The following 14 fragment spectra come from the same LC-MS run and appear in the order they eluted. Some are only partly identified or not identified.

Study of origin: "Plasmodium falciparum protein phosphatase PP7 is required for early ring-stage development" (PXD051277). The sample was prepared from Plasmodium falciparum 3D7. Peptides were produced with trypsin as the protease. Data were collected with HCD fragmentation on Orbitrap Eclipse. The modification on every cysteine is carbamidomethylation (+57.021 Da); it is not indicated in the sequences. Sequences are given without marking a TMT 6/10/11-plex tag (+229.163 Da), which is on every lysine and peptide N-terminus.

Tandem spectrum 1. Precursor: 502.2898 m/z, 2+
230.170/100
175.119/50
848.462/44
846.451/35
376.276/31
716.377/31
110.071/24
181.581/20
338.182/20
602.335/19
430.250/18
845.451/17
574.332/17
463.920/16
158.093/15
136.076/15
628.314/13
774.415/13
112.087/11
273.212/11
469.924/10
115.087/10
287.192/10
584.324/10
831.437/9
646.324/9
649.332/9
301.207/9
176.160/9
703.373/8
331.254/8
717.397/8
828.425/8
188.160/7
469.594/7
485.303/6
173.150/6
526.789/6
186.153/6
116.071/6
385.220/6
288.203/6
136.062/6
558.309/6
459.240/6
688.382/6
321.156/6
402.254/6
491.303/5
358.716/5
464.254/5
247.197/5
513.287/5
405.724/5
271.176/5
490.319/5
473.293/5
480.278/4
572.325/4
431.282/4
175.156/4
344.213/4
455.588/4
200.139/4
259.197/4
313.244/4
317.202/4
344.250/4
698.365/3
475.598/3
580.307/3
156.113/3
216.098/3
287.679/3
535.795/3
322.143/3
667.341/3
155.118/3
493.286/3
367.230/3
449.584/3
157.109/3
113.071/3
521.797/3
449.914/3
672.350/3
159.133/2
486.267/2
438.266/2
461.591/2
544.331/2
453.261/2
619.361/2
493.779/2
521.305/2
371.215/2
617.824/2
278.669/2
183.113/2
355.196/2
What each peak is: 175.12 (y1), 288.20 (y2), 574.33 (y5), 703.37 (y6), 301.21 (b1), 430.25 (b2), 602.34 (b4), 716.38 (b5), 157.11 (y1-H2O), 158.09 (y1-NH3), 271.18 (y2-NH3), 385.22 (y3-NH3), 486.27 (y4-NH3), 584.32 (b4-H2O), 698.37 (b5-H2O), 273.21 (a1), 402.25 (a2), 473.29 (a3), 688.38 (a5), 493.29 (prec-H2O²⁺), 493.78 (prec-NH3²⁺), 112.09 (imm. R-NH3), 230.17 (tag ion)
Peptide call: AEATNLR
Confidence: toss-up
Lower-ranked matches: AEATNIR (long shot)

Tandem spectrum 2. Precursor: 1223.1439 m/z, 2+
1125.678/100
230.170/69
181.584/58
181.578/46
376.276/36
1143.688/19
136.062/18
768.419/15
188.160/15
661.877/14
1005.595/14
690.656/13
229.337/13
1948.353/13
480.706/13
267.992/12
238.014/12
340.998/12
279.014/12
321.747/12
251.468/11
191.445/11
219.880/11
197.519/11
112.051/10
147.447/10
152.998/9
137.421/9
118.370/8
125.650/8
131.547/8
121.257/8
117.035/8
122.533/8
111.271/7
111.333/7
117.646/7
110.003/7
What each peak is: no ion series assigned
Peptide call: no reliable match

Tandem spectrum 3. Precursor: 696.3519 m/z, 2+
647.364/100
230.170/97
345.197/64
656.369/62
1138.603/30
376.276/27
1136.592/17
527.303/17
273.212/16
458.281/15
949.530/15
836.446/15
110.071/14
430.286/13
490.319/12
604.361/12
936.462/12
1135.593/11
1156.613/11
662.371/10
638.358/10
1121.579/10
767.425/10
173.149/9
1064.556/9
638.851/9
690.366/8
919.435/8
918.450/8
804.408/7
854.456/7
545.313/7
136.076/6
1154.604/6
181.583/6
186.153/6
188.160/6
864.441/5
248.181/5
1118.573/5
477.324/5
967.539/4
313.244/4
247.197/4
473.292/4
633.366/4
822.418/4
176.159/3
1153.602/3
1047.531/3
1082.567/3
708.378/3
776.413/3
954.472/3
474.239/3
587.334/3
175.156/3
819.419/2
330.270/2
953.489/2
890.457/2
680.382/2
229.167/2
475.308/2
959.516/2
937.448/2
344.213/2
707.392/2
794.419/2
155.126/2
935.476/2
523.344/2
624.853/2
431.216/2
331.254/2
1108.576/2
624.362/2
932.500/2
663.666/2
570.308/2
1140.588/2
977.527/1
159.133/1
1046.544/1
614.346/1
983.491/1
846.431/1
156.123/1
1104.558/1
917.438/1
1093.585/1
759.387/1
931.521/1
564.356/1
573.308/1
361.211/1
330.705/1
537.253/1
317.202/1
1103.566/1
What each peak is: 376.28 (y1), 490.32 (y2), 604.36 (y3), 767.43 (y4), 345.20 (b1), 458.28 (b2), 473.29 (y2-NH3), 587.33 (y3-NH3), 836.45 (y5-H3PO4), 949.53 (y6-H3PO4), 527.30 (b3-H3PO4), 690.37 (b4-H3PO4), 804.41 (b5-H3PO4), 918.45 (b6-H3PO4), 317.20 (a1), 430.29 (a2), 647.36 (prec-H3PO4²⁺), 136.08 (imm. Y), 230.17 (tag ion)
Peptide call: DIS[+79.9663]YNNK
Confidence: very likely
Lower-ranked matches: DLS[+79.9663]YNNK (long shot)
Calculated monoisotopic mass: 1390.6899 Da; Mass error: -0.5 ppm; Order not fixed by the main ion series: none

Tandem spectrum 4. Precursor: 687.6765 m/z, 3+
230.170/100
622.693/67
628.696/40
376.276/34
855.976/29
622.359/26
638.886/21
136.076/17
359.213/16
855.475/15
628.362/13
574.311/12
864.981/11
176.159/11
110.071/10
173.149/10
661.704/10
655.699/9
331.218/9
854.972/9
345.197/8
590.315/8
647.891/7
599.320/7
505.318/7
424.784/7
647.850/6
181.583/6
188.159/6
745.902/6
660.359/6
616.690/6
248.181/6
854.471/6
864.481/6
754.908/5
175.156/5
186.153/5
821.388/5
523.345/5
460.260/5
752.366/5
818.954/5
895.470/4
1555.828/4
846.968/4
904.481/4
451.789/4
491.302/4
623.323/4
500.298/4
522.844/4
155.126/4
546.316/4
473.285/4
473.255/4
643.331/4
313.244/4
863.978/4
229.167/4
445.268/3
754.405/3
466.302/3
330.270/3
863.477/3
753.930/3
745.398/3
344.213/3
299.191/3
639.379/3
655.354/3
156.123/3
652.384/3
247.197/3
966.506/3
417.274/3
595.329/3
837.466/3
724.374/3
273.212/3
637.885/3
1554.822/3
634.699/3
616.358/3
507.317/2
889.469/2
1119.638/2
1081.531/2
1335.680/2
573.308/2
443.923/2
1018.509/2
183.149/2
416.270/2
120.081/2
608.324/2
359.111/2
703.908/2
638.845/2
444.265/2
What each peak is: 376.28 (y1), 491.30 (y2), 424.78 (y3²⁺), 359.21 (b1), 460.26 (b2), 623.32 (b3), 752.37 (b4), 416.27 (y3-NH3²⁺), 466.30 (y4-H3PO4²⁺), 522.84 (y5-H3PO4²⁺), 821.39 (b5-H3PO4), 331.22 (a1), 595.33 (a3), 724.37 (a4), 136.08 (imm. Y), 230.17 (tag ion), 523.35 (y5-H3PO4²⁺ iso1)
Peptide call: ETYES[+79.9663]IT[+79.9663]KDK
Confidence: near certain
Calculated monoisotopic mass: 2060.0089 Da; Mass error: -0.6 ppm; Protein match: Uncharacterized protein (PF3D7_1338700, A0A5K1K8M0); Order not fixed by the main ion series: S5-T7

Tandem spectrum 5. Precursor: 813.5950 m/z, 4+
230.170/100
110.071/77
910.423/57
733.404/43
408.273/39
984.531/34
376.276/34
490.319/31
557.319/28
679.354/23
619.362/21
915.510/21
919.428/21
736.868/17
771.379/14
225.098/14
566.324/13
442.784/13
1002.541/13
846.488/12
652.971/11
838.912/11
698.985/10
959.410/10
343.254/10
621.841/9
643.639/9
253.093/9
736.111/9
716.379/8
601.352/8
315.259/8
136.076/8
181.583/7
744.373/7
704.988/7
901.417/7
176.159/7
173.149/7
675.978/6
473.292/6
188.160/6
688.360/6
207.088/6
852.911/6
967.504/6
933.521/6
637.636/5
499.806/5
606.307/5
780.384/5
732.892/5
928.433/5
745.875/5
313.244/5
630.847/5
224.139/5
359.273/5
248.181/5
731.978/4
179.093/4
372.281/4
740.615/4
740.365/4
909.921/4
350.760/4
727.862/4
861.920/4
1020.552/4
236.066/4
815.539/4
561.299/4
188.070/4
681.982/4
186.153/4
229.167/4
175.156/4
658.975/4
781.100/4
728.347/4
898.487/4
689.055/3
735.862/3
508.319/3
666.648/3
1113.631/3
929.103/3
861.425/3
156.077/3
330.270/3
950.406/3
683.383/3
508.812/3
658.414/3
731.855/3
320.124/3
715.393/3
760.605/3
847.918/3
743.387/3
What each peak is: no ion series assigned
Peptide call: no peptide assigned

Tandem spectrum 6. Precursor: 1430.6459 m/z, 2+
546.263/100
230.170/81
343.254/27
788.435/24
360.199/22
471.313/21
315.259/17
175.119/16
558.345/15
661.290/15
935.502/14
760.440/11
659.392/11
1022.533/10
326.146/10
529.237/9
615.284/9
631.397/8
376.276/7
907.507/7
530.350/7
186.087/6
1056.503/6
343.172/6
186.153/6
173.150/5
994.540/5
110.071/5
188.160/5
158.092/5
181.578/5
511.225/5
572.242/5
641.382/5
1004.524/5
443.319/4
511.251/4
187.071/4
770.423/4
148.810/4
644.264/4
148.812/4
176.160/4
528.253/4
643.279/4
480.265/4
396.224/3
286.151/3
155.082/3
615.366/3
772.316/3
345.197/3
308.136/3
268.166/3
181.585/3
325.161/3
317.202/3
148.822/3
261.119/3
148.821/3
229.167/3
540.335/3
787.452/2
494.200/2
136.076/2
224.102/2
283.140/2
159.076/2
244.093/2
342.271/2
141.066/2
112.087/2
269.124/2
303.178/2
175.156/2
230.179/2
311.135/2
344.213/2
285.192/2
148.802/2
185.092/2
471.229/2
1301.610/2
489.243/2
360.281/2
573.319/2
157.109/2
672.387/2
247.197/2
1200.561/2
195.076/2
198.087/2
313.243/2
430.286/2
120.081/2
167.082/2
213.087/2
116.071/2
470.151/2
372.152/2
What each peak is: no ion series assigned
Peptide call: not identified

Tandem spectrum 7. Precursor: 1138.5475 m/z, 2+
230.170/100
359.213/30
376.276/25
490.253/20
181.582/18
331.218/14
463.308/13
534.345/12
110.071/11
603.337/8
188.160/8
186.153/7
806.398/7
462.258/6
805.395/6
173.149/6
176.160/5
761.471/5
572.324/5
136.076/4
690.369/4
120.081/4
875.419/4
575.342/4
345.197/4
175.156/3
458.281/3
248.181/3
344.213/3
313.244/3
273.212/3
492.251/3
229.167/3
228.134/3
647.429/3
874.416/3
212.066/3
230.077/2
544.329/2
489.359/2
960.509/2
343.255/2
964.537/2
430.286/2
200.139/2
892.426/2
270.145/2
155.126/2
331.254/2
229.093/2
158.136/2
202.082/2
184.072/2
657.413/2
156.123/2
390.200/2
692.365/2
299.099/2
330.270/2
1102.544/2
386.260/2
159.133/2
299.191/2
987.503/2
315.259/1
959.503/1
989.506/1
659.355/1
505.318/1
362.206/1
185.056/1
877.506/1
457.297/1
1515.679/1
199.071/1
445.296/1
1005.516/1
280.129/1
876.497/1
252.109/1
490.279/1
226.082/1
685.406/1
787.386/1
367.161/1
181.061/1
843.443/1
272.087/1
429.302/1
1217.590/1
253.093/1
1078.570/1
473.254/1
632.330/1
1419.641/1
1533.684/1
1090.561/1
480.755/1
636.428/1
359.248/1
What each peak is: no ion series assigned
Peptide call: not identified

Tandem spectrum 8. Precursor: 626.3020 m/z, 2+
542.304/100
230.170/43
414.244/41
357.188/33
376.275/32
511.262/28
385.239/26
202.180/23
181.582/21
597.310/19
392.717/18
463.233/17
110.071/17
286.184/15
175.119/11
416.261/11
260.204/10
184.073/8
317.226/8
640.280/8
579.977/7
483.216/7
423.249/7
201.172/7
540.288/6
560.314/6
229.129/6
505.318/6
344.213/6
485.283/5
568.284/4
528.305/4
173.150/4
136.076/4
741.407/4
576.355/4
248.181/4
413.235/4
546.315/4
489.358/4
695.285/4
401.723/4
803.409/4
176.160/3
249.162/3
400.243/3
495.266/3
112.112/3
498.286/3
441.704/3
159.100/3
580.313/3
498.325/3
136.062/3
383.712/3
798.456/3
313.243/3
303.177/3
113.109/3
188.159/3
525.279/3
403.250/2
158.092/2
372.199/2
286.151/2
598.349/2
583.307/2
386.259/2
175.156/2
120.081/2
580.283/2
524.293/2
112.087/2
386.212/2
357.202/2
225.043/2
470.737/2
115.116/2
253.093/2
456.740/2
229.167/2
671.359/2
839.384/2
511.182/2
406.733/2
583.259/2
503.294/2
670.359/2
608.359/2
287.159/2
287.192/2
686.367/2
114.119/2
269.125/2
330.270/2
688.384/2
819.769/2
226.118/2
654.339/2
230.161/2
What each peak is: no ion series assigned
Peptide call: unknown

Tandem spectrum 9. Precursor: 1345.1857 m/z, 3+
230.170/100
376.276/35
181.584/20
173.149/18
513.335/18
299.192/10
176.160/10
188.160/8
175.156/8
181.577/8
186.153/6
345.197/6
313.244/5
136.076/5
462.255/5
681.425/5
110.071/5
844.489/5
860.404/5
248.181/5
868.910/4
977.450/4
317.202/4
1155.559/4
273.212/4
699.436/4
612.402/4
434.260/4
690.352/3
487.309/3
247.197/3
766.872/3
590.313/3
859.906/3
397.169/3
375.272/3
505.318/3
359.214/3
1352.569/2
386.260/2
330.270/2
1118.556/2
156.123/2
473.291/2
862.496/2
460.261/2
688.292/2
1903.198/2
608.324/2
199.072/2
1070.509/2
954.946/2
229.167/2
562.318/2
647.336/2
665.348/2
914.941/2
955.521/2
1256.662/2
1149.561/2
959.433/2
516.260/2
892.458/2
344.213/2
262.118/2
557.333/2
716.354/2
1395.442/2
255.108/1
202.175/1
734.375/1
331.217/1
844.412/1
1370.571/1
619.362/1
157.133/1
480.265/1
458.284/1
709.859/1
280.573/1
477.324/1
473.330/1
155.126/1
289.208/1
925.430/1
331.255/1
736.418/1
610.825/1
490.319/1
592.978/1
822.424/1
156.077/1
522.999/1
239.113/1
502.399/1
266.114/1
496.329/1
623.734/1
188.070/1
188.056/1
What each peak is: no ion series assigned
Peptide call: no peptide assigned

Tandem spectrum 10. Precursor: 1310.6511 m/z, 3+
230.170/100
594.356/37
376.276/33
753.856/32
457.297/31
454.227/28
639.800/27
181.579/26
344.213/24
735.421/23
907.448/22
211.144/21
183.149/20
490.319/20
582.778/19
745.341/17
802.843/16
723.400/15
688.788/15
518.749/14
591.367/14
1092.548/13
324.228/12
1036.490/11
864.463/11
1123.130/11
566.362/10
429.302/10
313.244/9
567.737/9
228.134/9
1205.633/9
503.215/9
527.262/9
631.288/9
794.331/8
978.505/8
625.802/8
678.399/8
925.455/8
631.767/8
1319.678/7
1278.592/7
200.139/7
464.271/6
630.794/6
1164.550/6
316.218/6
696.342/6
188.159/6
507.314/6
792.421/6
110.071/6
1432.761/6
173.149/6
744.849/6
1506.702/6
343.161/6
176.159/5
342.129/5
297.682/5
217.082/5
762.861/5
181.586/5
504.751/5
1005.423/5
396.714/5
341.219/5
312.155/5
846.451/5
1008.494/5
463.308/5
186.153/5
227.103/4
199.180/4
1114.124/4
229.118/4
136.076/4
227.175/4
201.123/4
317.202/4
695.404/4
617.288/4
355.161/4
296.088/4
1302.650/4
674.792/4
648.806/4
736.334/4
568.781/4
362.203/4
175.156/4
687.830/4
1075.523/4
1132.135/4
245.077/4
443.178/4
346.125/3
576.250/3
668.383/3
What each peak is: 907.45 (b6), 1036.49 (b7), 1164.55 (b8), 1278.59 (b10), 110.07 (imm. H), 136.08 (imm. Y), 230.17 (tag ion)
Peptide call: AEEGQYEQGGLGSELKQICDITDKHS[+79.9663]NR
Confidence: long shot
Lower-ranked matches: AEEGQYEQGGLGSELKQICDIT[+79.9663]DKHSNR (long shot); AEEGQYEQGGLGS[+79.9663]ELKQICDITDKHSNR (long shot)

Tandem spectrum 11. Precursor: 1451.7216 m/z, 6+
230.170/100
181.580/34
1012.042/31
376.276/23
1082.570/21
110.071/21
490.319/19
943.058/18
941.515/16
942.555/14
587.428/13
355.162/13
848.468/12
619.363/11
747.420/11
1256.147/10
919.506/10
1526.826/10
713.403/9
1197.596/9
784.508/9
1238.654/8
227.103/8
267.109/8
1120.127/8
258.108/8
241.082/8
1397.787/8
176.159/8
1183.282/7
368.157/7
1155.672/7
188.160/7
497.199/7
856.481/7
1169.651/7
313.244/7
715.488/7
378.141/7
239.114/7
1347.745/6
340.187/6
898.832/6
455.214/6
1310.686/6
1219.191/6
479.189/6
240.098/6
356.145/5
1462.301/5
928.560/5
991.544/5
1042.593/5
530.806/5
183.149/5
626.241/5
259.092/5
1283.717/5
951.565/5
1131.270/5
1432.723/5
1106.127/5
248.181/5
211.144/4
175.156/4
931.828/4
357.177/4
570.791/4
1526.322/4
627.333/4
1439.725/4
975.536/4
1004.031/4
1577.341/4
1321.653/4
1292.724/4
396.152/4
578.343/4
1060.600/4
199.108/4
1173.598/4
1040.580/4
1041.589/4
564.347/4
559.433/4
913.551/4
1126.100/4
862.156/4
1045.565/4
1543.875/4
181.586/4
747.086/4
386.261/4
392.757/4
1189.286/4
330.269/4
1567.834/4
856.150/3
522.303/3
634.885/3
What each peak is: no ion series assigned
Peptide call: unknown

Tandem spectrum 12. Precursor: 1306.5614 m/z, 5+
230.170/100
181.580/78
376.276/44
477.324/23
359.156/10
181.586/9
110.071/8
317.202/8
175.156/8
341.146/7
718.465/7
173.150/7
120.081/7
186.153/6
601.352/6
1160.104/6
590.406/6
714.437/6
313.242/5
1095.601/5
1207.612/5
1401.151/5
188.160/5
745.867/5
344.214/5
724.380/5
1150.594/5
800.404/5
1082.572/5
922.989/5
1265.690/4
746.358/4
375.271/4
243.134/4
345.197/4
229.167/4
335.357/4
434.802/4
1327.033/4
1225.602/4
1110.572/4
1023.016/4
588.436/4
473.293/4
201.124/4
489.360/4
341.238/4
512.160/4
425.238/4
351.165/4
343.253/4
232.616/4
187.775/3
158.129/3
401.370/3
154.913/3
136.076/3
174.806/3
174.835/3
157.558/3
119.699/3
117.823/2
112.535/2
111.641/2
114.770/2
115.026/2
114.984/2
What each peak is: no ion series assigned
Peptide call: no confident match

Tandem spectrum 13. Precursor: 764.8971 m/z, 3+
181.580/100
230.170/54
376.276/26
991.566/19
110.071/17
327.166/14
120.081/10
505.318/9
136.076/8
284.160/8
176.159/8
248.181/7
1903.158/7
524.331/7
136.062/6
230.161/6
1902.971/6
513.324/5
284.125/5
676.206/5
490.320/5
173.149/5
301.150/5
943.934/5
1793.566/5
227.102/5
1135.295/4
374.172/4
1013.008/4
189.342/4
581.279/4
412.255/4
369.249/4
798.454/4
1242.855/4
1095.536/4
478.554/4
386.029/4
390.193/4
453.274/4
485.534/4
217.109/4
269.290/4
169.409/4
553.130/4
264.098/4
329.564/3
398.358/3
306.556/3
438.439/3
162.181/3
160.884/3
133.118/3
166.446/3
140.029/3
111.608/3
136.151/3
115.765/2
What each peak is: no ion series assigned
Peptide call: unassigned

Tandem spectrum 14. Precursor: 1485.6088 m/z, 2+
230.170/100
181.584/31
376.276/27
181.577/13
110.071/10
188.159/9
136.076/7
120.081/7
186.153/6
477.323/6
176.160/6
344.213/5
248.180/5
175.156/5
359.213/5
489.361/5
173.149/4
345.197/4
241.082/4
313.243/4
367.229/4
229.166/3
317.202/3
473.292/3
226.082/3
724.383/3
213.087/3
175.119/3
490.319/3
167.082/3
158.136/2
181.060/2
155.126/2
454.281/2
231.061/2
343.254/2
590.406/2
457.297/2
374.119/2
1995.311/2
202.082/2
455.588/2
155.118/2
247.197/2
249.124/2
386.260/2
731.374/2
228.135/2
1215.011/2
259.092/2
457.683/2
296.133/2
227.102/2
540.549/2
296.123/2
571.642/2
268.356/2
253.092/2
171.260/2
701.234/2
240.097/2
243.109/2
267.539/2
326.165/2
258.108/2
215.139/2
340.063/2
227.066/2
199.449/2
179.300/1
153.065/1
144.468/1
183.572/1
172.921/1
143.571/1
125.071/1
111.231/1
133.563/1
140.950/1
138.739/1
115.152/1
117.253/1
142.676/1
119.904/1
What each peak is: no ion series assigned
Peptide call: not identified